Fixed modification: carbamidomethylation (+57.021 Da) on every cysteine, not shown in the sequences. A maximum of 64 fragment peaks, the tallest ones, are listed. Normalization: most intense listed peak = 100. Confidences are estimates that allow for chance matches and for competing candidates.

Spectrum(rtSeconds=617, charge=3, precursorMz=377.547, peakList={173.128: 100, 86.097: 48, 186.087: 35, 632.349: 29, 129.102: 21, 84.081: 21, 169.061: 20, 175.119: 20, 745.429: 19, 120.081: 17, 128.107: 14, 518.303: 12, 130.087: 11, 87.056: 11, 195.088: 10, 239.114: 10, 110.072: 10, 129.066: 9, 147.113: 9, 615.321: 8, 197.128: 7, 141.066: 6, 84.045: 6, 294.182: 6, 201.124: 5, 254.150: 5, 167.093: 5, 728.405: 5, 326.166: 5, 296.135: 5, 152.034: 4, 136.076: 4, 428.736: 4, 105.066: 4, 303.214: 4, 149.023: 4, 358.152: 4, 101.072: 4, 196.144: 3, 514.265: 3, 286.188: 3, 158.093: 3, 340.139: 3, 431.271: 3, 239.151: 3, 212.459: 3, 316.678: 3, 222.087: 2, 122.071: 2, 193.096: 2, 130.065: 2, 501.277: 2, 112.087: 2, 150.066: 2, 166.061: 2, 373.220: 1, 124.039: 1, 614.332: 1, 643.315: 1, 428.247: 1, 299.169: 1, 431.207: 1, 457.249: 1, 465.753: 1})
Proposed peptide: SIGQINSQKR
Conf.: 0.99
Formula: C46H83N17O16 | Monoisotopic mass: 1129.6204 Da | Share of listed intensity explained: 62% | Backbone bonds with an ion: 7 of 9 | From protein: Starvation-inducible DNA-binding protein (SAMN04488557_3005, A0A1I7NR74) | Position in protein: 93-102 | Order taken from the database: S1-I2, G3-Q4
Annotation:
84.045 → immonium Q-NH3
84.081 → immonium K-NH3
86.097 → immonium L/I
87.056 → immonium N
101.072 → immonium Q
112.087 → immonium R-NH3
158.093 → y1-NH3
173.128 → a2
175.119 → y1
186.087 → int(GQ)
201.124 → b2
286.188 → y2-NH3
299.169 → int(IGQ)
303.214 → y2
316.678 → y5++
373.220 → y6++
428.247 → y7-H2O++
428.736 → y7-NH3++
431.271 → y3
457.249 → y8-NH3++
465.753 → y8++
501.277 → y4-NH3
518.303 → y4
614.332 → y5-H2O
615.321 → y5-NH3
632.349 → y5
728.405 → y6-NH3
745.429 → y6

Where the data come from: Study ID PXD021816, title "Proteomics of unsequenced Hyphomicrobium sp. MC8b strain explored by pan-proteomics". The origin of the sample is Hyphomicrobium sp. MC8b. Sample details: strain: MC8b; material: cells; medium: mineral minimal medium; time: exponential phase; genome: PRJEB40967. Digest: trypsin. Data were collected on Q Exactive HF.